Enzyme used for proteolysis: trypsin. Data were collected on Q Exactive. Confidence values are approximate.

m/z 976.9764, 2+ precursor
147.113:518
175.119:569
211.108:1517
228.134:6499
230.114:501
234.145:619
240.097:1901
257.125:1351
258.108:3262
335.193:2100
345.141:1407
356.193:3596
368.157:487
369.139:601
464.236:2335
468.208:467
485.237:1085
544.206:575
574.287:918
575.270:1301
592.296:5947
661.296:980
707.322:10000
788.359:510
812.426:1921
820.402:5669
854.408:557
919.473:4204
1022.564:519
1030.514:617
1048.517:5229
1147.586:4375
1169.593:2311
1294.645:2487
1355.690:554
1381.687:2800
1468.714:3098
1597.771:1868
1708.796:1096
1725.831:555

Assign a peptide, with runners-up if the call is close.
VQQESSFVEVLN[Deamidated]QETSK
Reliability: 0.99

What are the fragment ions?
mz,ion
707.322,y6
228.134,b2
592.296,y5
820.402,y7
1048.517,y9
1147.586,y10
919.473,y8
356.193,b3
258.108,int(QE)
1468.714,y13
1381.687,y12
1294.645,y11
464.236,y4
335.193,y3
240.097,int(QE-H2O)
1597.771,y14
211.108,b2-NH3
345.141,int(QES)
257.125,int(QQ)
575.270,y5-NH3
1708.796,y15-NH3
485.237,b4
234.145,y2
1030.514,y9-H2O
854.408,y15-H2O++
1725.831,y15
147.113,y1
788.359,b7-H2O
230.114,int(QE-CO)
468.208,b4-NH3